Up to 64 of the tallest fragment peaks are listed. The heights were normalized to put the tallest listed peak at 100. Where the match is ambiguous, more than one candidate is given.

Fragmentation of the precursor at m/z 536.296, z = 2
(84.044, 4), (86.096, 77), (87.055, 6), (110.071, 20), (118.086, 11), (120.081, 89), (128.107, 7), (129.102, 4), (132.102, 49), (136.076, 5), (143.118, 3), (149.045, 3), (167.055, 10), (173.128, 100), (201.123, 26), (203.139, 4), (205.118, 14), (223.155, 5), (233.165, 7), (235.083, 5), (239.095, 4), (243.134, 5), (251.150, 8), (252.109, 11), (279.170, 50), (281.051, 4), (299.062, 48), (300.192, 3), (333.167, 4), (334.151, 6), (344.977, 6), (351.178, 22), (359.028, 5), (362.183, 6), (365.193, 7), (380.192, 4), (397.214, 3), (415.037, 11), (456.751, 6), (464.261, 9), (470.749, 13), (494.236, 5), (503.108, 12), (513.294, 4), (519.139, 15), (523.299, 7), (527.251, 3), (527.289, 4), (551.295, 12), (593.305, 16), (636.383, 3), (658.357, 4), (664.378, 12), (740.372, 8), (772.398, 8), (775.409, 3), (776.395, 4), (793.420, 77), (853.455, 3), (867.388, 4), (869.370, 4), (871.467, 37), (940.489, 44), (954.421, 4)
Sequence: SIVNHLEFL [99%]
Elemental formula: C50H78N12O14
Explained intensity: 76%
Cleavages seen: 7 of 8
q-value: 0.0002
Precursor neutral mass: 1070.577 Da
Ions assigned:
* 173.13 = a(2)
* 120.08 = imm. F
* 793.42 = b(7)
* 86.10 = imm. L/I
* 279.17 = y(2)
* 132.10 = y(1)
* 940.49 = b(8)
* 871.47 = y(7)
* 201.12 = b(2)
* 351.18 = int. VNH
* 110.07 = imm. H
* 470.75 = b(8)^2
* 664.38 = b(6)
* 551.30 = b(5)
* 252.11 = int. NH
* 464.26 = int. IVNH
* 251.15 = int. HL
* 772.40 = y(6)
* 523.30 = a(5)
* 365.19 = int. NHL
* 362.18 = int. HLE-H2O
* 87.06 = imm. N
* 494.24 = int. NHLE
* 223.16 = int. HL-CO
* 243.13 = int. LE
* 527.29 = precursor-H2O^2
* 776.40 = b(7)-NH3
* 84.04 = imm. E-H2O
* 658.36 = y(5)
* 380.19 = int. HLE
* 775.41 = b(7)-H2O
* 300.19 = b(3)
* 636.38 = a(6)
* 853.46 = y(7)-H2O
* 397.21 = b(7)^2

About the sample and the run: Sample species: Homo sapiens. Sample details: run type: fraction series; strain: SK-N-MC expressing HLA-A*02:01; material: cells; health: Ewing sarcoma; treatment: interferon gamma; dose: 100 IU/mL; time: 24 h; extract: HLA class I peptides (bb7.2 immunoprecipitation); fraction: 2. A protease was not used on the sample before the peptides were measured. The instrument in this experiment was Orbitrap Fusion; ions were fragmented by HCD.